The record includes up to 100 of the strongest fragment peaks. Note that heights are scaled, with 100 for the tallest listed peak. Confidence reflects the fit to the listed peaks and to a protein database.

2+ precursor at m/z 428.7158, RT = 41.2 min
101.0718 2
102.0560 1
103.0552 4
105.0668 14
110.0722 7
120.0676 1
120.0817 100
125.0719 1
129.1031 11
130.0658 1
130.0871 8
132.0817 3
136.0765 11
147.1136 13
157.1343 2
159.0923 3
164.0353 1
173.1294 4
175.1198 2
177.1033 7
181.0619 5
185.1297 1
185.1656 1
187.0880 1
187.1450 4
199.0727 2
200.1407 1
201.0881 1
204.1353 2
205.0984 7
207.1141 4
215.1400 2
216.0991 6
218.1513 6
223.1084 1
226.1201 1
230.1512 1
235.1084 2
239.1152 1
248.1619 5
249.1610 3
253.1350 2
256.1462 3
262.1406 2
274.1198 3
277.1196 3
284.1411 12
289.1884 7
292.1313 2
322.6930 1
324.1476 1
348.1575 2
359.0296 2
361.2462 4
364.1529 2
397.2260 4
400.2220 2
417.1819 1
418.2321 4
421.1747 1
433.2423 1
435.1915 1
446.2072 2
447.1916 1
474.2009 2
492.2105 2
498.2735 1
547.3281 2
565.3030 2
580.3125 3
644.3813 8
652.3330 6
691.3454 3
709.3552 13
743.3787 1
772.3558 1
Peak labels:
| m/z | ion |
|---|---|
| 120.0817 | immonium F |
| 147.1136 | y(1) |
| 709.3552 | y(7) |
| 129.1031 | y(1)-H2O |
| 130.0871 | y(1)-NH3 |
| 289.1884 | y(3) |
| 177.1033 | a(2) |
| 205.0984 | b(2) |
| 218.1513 | y(2) |
| 652.3330 | y(6) |
| 418.2321 | y(4) |
| 207.1141 | int SF-CO |
| 277.1196 | int FE |
| 274.1198 | b(3)-H2O |
| 691.3454 | y(7)-H2O |
| 364.1529 | int SFE |
| 565.3030 | y(5) |
| 235.1084 | int SF |
| 400.2220 | y(4)-H2O |
| 348.1575 | int FEA |
| 292.1313 | b(3) |
| 421.1747 | int GSFE |
| 435.1915 | int SFEA |
| 201.0881 | int EA |
| 200.1407 | y(2)-H2O |
| 102.0560 | immonium E |
| 187.0880 | b(2)-H2O |
Call: FGSFEAAK - 99%
Modified residues: none | Matched intensity: 59% | Backbone bonds with an ion: 7 of 7 | Species: Candida albicans | Order not shown by the fragments: none

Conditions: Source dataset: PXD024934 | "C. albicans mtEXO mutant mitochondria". The biological material was derived from Candida albicans. Sample details: material: isolated mitochondria; extract: FASP trypsin digest. Enzyme: trypsin. The instrument was LTQ Orbitrap Elite, and the fragmentation method was HCD.